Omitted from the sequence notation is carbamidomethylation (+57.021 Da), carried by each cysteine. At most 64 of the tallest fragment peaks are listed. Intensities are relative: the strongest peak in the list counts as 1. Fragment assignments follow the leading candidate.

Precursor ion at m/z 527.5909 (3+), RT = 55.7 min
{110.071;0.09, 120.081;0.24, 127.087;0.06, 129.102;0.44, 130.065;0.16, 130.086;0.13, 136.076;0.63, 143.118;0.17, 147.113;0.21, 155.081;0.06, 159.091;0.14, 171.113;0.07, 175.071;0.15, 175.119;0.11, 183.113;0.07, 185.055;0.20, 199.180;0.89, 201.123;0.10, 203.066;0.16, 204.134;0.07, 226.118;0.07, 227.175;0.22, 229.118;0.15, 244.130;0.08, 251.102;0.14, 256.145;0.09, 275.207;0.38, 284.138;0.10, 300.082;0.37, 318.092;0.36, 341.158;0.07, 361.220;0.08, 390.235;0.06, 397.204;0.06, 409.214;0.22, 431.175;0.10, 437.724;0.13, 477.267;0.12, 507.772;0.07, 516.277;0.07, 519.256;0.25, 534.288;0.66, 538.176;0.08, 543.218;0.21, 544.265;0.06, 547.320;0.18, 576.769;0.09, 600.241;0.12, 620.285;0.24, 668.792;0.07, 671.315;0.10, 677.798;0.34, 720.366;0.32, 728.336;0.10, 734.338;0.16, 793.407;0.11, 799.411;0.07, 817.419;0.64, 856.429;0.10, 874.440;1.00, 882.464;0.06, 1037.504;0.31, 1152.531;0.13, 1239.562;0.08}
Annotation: y8 874.440 | a2 199.180 | y5 534.288 | y7 817.419 | Imm-Y 136.076 | y1-H2O 129.102 | y2 275.207 | int DSD-H2O 300.082 | int DSD 318.092 | y12^2 677.798 | y6 720.366 | y9 1037.504 | y9^2 519.256 | y11^2 620.285 | y7^2 409.214 | b2 227.175 | int PWGSD 543.218 | y1 147.113 | int DS-H2O 185.055 | y13^2 734.338 | int DS 203.066 | int LD 229.118 | int DS-CO 175.071 | Imm-W 159.091 | y8^2 437.724 | y10 1152.531 | y1-NH3 130.086 | y4 477.267 | int PWGSDK 671.315 | int PW 284.138 | y8-H2O 856.429 | int LD-CO 201.123 | int LDSD 431.175 | y10^2 576.769 | int PW-CO 256.145 | y11 1239.562 | int DK 244.130 | int GPW 341.158 | y5-H2O 516.277 | y12-H2O^2 668.792 | y7-H2O 799.411 | b5 544.265 | int GP 155.081 | y3 390.235 | int GP-CO 127.087
Suggested sequence: LLDSDYGPWGSDKK
Estimated probability: 0.99
Also possible: none
Elemental formula: C71H105N17O24 | Theoretical neutral mass: 1579.7518 Da | Share of listed intensity explained: 84% | Protein's organism: Segatella baroniae

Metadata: Origin (species): Segatella baroniae B14. Experimental condition: strain: B14; material: cells; medium: M2-B. The protease used was trypsin. Acquisition details: instrument Q Exactive HF, fragmentation HCD.